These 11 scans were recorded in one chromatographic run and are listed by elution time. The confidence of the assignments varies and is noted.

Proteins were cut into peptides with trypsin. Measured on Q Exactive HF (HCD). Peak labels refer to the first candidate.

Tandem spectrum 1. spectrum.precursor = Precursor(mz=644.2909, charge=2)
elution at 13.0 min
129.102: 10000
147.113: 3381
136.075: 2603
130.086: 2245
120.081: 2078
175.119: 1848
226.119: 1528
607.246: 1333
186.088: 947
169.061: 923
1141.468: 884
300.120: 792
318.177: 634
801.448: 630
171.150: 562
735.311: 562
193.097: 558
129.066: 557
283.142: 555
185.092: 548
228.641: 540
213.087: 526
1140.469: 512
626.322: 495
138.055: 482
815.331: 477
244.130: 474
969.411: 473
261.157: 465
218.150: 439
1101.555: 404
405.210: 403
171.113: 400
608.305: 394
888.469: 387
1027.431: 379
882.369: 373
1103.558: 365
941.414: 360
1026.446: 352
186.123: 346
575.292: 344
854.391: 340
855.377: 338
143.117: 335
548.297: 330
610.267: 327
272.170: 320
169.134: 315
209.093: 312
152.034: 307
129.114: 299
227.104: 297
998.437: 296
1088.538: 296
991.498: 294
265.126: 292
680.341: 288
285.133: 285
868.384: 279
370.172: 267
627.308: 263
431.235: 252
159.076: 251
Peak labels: 147.113 [y(1)], 261.157 [y(2)], 318.177 [y(3)], 405.210 [y(4)], 680.341 [y(6)], 607.246 [b(5)], 735.311 [b(6)], 882.369 [b(7)], 969.411 [b(8)], 1026.446 [b(9)], 1140.469 [b(10)], 129.102 [y(1)-H2O], 130.086 [y(1)-NH3], 244.130 [y(2)-NH3], 193.097 [a(2)], 941.414 [a(8)], 998.437 [a(9)], 120.081 [immonium F], 129.114 [immonium R], 136.075 [immonium Y], 1141.468 [b(10) 13C]
Top candidate: GYRDDQFSGNK selected as M+1
ID confidence: 99%
Other candidates: n/a
Modified residues: none
Molecular formula: C54H79N17O20
Calculated monoisotopic mass: 1285.5687 Da

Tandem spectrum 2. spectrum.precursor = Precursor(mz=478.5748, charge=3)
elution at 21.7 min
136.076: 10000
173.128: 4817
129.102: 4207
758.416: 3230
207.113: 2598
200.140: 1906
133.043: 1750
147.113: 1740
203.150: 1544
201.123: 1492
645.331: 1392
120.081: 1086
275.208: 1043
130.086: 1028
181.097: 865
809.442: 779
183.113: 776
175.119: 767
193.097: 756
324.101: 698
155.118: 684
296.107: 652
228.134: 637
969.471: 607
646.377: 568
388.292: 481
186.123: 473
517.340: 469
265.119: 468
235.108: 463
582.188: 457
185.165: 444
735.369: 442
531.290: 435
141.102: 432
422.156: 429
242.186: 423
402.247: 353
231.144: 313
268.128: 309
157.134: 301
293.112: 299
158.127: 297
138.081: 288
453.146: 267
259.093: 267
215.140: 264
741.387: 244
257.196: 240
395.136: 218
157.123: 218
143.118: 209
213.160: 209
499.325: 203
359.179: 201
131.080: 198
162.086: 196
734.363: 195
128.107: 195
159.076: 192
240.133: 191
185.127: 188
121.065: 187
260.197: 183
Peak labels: 147.113 [y(1)], 275.208 [y(2)], 388.292 [y(3)], 517.340 [y(4)], 646.377 [y(5)], 809.442 [y(6)], 969.471 [y(7)], 228.134 [b(2)], 129.102 [y(1)-H2O], 130.086 [y(1)-NH3], 257.196 [y(2)-H2O], 499.325 [y(4)-H2O], 200.140 [a(2)], 395.136 [internal AYC(cam)], 422.156 [internal YEE], 453.146 [internal C(cam)YE], 582.188 [internal C(cam)YEE], 133.043 [immonium C(cam)], 136.076 [immonium Y]
Top candidate: NLAYC(cam)YEEIKK selected as M+3
ID confidence: 99%
Other candidates: n/a
Modified residues: carbamidomethylation on C5
Molecular formula: C64H99N15O20S
Calculated monoisotopic mass: 1429.6912 Da

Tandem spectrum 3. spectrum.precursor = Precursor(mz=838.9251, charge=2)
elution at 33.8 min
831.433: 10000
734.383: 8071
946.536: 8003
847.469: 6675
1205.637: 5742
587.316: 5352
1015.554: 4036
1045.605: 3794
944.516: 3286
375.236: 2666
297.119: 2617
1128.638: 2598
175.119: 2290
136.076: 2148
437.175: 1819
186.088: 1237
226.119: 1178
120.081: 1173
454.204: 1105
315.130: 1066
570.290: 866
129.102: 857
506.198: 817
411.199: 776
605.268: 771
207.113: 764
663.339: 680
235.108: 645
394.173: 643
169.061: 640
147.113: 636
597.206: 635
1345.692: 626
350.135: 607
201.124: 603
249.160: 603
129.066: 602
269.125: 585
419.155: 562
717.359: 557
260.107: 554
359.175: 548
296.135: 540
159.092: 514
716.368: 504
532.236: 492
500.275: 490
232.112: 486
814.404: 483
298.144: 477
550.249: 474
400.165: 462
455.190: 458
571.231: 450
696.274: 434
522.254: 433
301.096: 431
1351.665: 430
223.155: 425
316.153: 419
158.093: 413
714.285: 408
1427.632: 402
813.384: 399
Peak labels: 175.119 [y(1)], 375.236 [y(3)], 587.316 [y(5)], 734.383 [y(6)], 847.469 [y(7)], 946.536 [y(8)], 1045.605 [y(9)], 1205.637 [y(10)], 158.093 [y(1)-NH3], 570.290 [y(5)-NH3], 716.368 [y(6)-H2O], 717.359 [y(6)-NH3], 169.061 [b(2)-H2O], 454.204 [b(4)-H2O], 455.190 [b(4)-NH3], 714.285 [b(6)-NH3], 201.124 [internal SI], 232.112 [internal C(cam)V-CO], 260.107 [internal C(cam)V], 316.153 [internal DSI], 359.175 [internal C(cam)VV], 120.081 [immonium F]
Top candidate: EGQ(deam)RC(cam)VVIFPDSIR
ID confidence: 80%
Other candidates: EGQRC(cam)VVIFPDSIR selected as M+1 - 10%

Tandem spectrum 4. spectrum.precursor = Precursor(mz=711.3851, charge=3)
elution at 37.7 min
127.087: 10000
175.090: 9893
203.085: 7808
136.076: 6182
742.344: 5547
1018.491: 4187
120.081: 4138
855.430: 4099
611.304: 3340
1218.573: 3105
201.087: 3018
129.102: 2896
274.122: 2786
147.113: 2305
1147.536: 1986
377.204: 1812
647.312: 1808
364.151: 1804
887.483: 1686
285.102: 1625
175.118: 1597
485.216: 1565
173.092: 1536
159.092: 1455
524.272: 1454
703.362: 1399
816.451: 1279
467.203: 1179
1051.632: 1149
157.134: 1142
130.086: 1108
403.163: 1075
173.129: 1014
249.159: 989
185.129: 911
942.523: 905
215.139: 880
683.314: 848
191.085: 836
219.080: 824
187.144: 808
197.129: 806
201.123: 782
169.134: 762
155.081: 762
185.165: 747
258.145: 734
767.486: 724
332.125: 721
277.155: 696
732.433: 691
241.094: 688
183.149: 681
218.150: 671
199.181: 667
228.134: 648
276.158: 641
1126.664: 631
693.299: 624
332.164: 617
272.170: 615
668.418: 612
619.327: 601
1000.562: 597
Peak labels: 175.118 [y(1)], 272.170 [y(2)], 942.523 [y(8)], 1126.664 [y(10)], 219.080 [b(2)], 332.164 [b(3)], 683.314 [b(6)], 155.081 [b(2)-CH4SO], 191.085 [a(2)]
Top candidate: M(ox)AIVDHALHALTDEVIIPR selected as M+2
ID confidence: 35%
Other candidates: none of these - 65%

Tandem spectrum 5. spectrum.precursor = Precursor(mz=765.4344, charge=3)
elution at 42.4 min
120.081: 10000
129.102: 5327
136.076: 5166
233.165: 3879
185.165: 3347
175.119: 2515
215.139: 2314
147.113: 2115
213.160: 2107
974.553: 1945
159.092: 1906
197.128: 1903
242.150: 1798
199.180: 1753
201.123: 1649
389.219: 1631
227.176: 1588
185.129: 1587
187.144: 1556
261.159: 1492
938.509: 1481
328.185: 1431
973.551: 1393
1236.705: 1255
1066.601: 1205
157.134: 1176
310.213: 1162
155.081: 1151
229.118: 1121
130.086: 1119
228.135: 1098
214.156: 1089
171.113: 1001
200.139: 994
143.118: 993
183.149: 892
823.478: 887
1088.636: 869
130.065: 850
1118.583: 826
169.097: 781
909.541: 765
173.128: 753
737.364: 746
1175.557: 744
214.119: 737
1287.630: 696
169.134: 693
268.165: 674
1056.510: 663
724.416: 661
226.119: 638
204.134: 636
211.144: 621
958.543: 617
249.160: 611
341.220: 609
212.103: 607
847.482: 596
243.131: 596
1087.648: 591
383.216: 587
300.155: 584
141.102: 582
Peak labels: 175.119 [y(1)], 383.216 [y(3)], 724.416 [y(6)], 823.478 [y(7)], 938.509 [y(8)], 1066.601 [y(9)], 1236.705 [y(11)], 261.159 [b(2)], 389.219 [b(3)], 233.165 [a(2)], 300.155 [internal ELG], 328.185 [internal VEV], 341.220 [internal QLV], 120.081 [immonium F]
Top candidate: FLQLVVDELGLKDVEVIHAR selected as M+1
ID confidence: 90%
Other candidates: n/a
Modified residues: none
Molecular formula: C105H173N27O30
Calculated monoisotopic mass: 2292.2842 Da

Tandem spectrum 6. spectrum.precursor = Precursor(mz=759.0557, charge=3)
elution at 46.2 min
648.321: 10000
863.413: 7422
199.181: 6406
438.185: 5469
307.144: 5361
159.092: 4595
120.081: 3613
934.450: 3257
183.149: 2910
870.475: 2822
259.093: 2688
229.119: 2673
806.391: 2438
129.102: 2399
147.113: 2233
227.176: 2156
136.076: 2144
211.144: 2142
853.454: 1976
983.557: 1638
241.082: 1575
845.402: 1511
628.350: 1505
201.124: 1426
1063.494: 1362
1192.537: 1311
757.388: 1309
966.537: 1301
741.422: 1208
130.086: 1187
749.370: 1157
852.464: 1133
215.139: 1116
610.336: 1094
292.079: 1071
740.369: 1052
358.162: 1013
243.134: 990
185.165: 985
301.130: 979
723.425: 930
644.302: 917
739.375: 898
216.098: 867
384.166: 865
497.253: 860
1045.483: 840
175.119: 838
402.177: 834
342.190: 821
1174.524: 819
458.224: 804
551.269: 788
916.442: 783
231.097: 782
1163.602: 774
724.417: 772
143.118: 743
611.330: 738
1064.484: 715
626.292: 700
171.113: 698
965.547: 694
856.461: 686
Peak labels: 147.113 [y(1)], 307.144 [y(2)], 438.185 [y(3)], 551.269 [y(4)], 648.321 [y(5)], 749.370 [y(6)], 806.391 [y(7)], 863.413 [y(8)], 934.450 [y(9)], 1063.494 [y(10)], 1192.537 [y(11)], 227.176 [b(2)], 628.350 [b(5)], 870.475 [b(7)], 983.557 [b(8)], 129.102 [y(1)-H2O], 130.086 [y(1)-NH3], 845.402 [y(8)-H2O], 916.442 [y(9)-H2O], 1045.483 [y(10)-H2O], 1174.524 [y(11)-H2O], 610.336 [b(5)-H2O], 723.425 [b(6)-H2O], 852.464 [b(7)-H2O], 853.454 [b(7)-NH3], 965.547 [b(8)-H2O], 966.537 [b(8)-NH3], 199.181 [a(2)], 183.149 [internal PI-CO], 201.124 [internal VE-CO], 211.144 [internal PI], 215.139 [internal TI], 216.098 [internal NT], 229.119 [internal VE], 231.097 [internal EE-CO], 241.082 [internal EE-H2O], 243.134 [internal IE], 259.093 [internal EE], 292.079 [internal MC(cam)], 301.130 [internal WN], 358.162 [internal VEE], 384.166 [internal WNT-H2O], 402.177 [internal WNT], 458.224 [internal NTIE], 159.092 [immonium W]
Top candidate: LIWNTIEIVEEAGGTPIMC(cam)K selected as M+1
ID confidence: 99%
Other candidates: n/a
Modified residues: carbamidomethylation on C19
Molecular formula: C101H164N24O31S2
Calculated monoisotopic mass: 2273.1436 Da

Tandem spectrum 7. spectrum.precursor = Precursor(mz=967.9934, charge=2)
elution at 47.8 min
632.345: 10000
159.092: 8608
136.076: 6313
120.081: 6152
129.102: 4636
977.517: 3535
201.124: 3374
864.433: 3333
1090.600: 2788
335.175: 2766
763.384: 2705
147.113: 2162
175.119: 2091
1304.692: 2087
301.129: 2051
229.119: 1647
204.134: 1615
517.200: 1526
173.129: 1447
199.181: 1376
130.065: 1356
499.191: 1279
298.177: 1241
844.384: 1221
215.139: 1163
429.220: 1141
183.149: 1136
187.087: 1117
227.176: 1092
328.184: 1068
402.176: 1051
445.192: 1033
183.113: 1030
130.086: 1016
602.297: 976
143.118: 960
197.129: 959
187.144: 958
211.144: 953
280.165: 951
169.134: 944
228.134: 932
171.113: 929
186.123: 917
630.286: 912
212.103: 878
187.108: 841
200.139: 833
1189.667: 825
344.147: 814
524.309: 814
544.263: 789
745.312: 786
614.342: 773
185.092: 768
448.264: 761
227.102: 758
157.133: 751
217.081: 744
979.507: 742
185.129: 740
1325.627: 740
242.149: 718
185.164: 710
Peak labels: 147.113 [y(1)], 204.134 [y(2)], 335.175 [y(3)], 448.264 [y(4)], 632.345 [y(6)], 763.384 [y(7)], 864.433 [y(8)], 977.517 [y(9)], 1090.600 [y(10)], 1189.667 [y(11)], 1304.692 [y(12)], 301.129 [b(3)], 402.176 [b(4)], 517.200 [b(5)], 630.286 [b(6)], 745.312 [b(7)], 844.384 [b(8)], 129.102 [y(1)-H2O], 130.086 [y(1)-NH3], 186.123 [y(2)-H2O], 187.108 [y(2)-NH3], 499.191 [b(5)-H2O], 602.297 [a(6)], 173.129 [internal SI-CO], 183.113 [internal SI-H2O], 185.092 [internal PS], 187.144 [internal IT-CO], 197.129 [internal IT-H2O], 199.181 [internal II-CO], 201.124 [internal SI], 215.139 [internal IT], 217.081 [internal TD], 227.176 [internal II], 229.119 [internal DI], 280.165 [internal PSI-H2O], 298.177 [internal PSI], 328.184 [internal IDV], 344.147 [internal DID], 445.192 [internal TDID], 159.092 [immonium W]
Top candidate: GGWTDIDVIITMPSIMGK selected as M+1
ID confidence: 99%
Other candidates: n/a
Modified residues: none
Molecular formula: C86H140N20O26S2
Calculated monoisotopic mass: 1932.9689 Da

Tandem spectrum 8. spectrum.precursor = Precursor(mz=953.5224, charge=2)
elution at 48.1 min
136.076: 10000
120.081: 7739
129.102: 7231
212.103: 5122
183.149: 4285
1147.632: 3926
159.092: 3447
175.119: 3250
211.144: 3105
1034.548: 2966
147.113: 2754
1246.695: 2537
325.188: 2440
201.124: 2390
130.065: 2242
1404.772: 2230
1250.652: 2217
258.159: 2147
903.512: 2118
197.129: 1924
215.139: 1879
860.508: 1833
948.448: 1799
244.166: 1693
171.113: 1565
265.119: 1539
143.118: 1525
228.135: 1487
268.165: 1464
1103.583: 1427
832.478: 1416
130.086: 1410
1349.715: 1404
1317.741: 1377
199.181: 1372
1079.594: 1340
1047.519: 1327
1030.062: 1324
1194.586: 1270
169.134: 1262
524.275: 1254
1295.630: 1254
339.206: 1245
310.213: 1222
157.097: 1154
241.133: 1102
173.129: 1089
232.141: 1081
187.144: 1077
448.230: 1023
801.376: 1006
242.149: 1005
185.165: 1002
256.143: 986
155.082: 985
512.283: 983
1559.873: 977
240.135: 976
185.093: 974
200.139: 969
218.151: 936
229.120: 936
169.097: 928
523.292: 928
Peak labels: 175.119 [y(1)], 448.230 [y(3)], 832.478 [y(7)], 903.512 [y(8)], 1034.548 [y(9)], 1147.632 [y(10)], 1246.695 [y(11)], 1317.741 [y(12)], 1404.772 [y(13)], 201.124 [b(2)], 173.129 [a(2)], 159.092 [immonium W]
Top candidate: LSTAQSAVLMATGLIWSR selected as M+1
ID confidence: 99%
Other candidates: n/a
Modified residues: none
Molecular formula: C84H141N23O25S
Calculated monoisotopic mass: 1904.0190 Da

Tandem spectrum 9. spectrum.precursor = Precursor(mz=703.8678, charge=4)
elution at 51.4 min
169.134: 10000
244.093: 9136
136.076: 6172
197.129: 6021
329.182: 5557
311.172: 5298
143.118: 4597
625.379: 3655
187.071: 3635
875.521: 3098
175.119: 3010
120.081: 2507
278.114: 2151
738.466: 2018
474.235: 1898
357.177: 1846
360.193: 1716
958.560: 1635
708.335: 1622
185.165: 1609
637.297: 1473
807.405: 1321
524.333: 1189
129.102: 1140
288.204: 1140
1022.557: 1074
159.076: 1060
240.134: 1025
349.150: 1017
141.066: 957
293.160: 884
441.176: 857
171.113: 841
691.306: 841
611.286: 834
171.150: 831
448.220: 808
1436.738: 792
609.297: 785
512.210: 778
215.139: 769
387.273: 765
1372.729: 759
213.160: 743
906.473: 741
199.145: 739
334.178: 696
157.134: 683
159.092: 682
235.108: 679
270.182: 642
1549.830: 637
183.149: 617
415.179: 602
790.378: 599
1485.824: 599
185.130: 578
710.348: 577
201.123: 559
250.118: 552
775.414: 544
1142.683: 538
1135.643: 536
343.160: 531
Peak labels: 175.119 [y(1)], 288.204 [y(2)], 387.273 [y(3)], 524.333 [y(4)], 625.379 [y(5)], 738.466 [y(6)], 875.521 [y(7)], 1022.557 [y(8)], 1135.643 [y(9)], 1436.738 [y(12)], 1549.830 [y(13)], 775.414 [y(13)++], 187.071 [b(2)], 244.093 [b(3)], 357.177 [b(4)], 958.560 [y(8)-CH4SO], 1142.683 [y(10)-CH4SO], 1372.729 [y(12)-CH4SO], 710.348 [y(12)-NH3++], 1485.824 [y(13)-CH4SO], 159.076 [a(2)], 329.182 [a(4)], 270.182 [internal AVV], 334.178 [internal YAV], 349.150 [internal NYA], 360.193 [internal PVY], 441.176 [internal YNY], 448.220 [internal NYAV], 474.235 [internal PVYN], 637.297 [internal PVYNY], 708.335 [internal PVYNYA], 136.076 [immonium Y]
Top candidate: ADGIPVYNYAVVIDDALM(ox)HITHVIR selected as M+1
ID confidence: 98%
Other candidates: n/a
Modified residues: oxidation on M18
Molecular formula: C127H199N33O37S
Calculated monoisotopic mass: 2810.4425 Da

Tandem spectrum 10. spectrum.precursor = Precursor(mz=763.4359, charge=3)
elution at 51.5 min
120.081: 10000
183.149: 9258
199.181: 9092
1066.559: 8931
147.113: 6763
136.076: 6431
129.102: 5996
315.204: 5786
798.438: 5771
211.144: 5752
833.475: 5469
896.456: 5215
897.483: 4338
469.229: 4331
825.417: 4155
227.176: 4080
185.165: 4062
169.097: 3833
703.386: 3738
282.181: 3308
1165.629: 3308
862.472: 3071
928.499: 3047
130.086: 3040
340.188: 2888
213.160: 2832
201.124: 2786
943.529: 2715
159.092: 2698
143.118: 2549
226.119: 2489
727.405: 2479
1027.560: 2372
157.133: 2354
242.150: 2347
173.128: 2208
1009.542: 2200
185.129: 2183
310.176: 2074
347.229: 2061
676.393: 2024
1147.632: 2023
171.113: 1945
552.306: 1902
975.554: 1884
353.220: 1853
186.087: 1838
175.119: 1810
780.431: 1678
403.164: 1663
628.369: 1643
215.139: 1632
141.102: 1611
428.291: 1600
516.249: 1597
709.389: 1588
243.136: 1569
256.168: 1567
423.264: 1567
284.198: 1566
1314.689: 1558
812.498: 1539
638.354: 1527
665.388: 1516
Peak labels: 147.113 [y(1)], 347.229 [y(3)], 833.475 [y(8)], 1147.632 [y(11)], 703.386 [b(6)], 928.499 [b(8)], 1027.560 [b(9)], 129.102 [y(1)-H2O], 130.086 [y(1)-NH3], 428.291 [y(4)-H2O], 215.139 [y(4)-NH3++], 120.081 [immonium F]
Top candidate: FPLTMLPQVISNIAQTSVSLK selected as M+1
ID confidence: 75%
Other candidates: none of these - 25%

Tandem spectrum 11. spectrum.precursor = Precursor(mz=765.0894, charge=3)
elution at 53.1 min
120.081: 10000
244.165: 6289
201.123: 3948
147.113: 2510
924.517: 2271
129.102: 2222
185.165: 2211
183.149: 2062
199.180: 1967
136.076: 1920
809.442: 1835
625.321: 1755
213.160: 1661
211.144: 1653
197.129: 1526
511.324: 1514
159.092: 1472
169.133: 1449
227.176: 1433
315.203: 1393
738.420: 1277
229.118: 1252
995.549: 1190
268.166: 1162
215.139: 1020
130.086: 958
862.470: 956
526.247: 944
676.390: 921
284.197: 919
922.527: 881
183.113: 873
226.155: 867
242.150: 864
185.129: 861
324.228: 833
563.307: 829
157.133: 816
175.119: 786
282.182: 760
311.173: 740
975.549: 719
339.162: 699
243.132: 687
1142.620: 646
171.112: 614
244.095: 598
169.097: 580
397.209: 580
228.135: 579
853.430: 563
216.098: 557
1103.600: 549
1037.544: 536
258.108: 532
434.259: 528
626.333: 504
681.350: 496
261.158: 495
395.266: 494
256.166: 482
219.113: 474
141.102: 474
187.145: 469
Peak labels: 147.113 [y(1)], 244.165 [y(2)], 315.203 [y(3)], 511.324 [y(5)], 256.166 [y(5)++], 924.517 [y(9)], 995.549 [y(10)], 1142.620 [y(11)], 229.118 [b(2)], 625.321 [b(6)], 853.430 [b(8)], 1037.544 [b(10)], 129.102 [y(1)-H2O], 130.086 [y(1)-NH3], 226.155 [y(2)-H2O], 563.307 [y(11)-NH3++], 201.123 [a(2)], 141.102 [internal AP-CO], 157.133 [internal IA-CO], 169.097 [internal AP], 169.133 [internal VP-CO], 171.112 [internal VA], 185.129 [internal IA], 185.165 [internal VI-CO], 197.129 [internal VP], 213.160 [internal VI], 215.139 [internal EL-CO], 219.113 [internal FA], 228.135 [internal LN], 243.132 [internal EL], 258.108 [internal AGE], 261.158 [internal LF], 268.166 [internal PVA], 284.197 [internal VIA], 311.173 [internal NPV], 397.209 [internal PVAE], 526.247 [internal PVAEE], 120.081 [immonium F]
Top candidate: EVPVAEEVIALFAGELNPVAPK selected as M+1
ID confidence: 98%
Other candidates: n/a
Modified residues: none
Molecular formula: C106H170N24O32
Calculated monoisotopic mass: 2291.2413 Da